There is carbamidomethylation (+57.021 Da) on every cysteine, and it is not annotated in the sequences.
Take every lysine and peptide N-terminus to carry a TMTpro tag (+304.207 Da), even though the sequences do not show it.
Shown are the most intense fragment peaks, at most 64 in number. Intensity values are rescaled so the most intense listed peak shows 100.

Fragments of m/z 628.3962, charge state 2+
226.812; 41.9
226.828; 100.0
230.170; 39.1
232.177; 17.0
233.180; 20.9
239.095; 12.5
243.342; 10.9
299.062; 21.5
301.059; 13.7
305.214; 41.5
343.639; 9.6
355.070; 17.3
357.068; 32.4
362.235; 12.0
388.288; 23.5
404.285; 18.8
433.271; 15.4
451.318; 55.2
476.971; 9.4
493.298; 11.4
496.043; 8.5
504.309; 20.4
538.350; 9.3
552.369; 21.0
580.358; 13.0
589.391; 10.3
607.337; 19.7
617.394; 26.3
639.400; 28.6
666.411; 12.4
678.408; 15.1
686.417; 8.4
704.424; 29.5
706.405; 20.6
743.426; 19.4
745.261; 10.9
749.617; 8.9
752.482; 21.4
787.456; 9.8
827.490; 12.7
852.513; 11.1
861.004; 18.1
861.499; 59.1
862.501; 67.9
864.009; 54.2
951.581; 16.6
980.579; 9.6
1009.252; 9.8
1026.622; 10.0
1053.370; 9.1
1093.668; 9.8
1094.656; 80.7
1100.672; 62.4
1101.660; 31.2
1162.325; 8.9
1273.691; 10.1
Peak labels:
  451.318 y1
  552.369 y2
  639.400 y3
  752.482 y4
  362.235 b1
  433.271 b2
  504.309 b3
  617.394 b4
  704.424 b5
  686.417 b5-18
  787.456 b6-18
  305.214 tag ion
Peptide: GAALSTK
Posterior probability: 0.99
Modifications: only the fixed ones; Molecular formula: C43[13C]14H100N10[15N]4O16; Error: -1.1 ppm; Explained intensity: 22%; Backbone bonds with an ion: 6 of 6; Organism: Bdellovibrio bacteriovorus; Residues the ladder does not order: none

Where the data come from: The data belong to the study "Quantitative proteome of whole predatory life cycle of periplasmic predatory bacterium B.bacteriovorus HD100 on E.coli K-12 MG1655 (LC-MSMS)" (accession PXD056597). Sample organism: Bdellovibrio bacteriovorus HD100. The sample: strain: HD100 and K-12 MG1655; material: cell pellet; genotype: wild type; medium: Ca/HEPES buffer. Enzyme used for proteolysis: trypsin. Which instrument? Orbitrap Fusion Lumos.